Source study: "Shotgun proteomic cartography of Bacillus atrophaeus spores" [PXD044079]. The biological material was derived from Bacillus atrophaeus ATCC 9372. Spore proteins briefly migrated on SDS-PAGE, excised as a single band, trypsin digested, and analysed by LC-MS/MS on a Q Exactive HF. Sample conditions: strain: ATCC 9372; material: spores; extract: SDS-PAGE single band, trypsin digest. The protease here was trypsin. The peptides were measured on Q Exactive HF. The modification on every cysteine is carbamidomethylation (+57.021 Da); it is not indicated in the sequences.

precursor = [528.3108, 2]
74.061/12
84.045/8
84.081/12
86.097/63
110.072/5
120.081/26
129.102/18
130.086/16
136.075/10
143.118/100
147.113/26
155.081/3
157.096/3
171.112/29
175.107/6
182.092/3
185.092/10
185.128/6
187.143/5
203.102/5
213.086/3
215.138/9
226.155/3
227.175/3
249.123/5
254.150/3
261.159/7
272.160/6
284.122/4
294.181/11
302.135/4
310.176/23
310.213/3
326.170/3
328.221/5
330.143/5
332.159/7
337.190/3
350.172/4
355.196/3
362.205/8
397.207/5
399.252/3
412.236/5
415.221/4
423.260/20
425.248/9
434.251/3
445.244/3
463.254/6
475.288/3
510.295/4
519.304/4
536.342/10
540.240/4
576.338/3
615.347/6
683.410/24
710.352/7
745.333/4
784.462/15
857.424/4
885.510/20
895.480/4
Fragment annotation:
* 147.113 = y1 +K
* 310.176 = y2 +Y
* 423.260 = y3 +L
* 536.342 = y4 +I
* 683.410 = y5 +F
* 784.462 = y6 +T
* 885.510 = y7 +T
* 171.112 = b2 +GL
* 272.160 = b3 +T
* 129.102 = y1-H2O
* 130.086 = y1-NH3
* 434.251 = y7-H2O++
* 254.150 = b3-H2O
* 355.196 = b4-H2O
* 615.347 = b6-H2O
* 143.118 = a2
* 519.304 = p-H2O++
* 175.107 = internal TT-CO
* 185.092 = internal TT-H2O
* 187.143 = internal LT-CO
* 203.102 = internal TT
* 215.138 = internal LT
* 227.175 = internal IL
* 249.123 = internal TF
* 261.159 = internal FI
* 332.159 = internal TTF-H2O
* 350.172 = internal TTF
* 362.205 = internal TFI
* 463.254 = internal LTTF
* 475.288 = internal TFIL
* 74.061 = Imm-T
* 84.081 = Imm-K-NH3
* 86.097 = Imm-L/I
* 120.081 = Imm-F
* 136.075 = Imm-Y
Assignment: GLTTFILYK
Confidence: 0.99
Modifications: none
Monoisotopic mass: 1054.6063 Da
Share of listed intensity explained: 80%
Bonds covered: 7 of 8
Organism: Bacillus atrophaeus
Precursor neutral mass: 1054.607 Da
Residues whose order the peaks leave open: G1-L2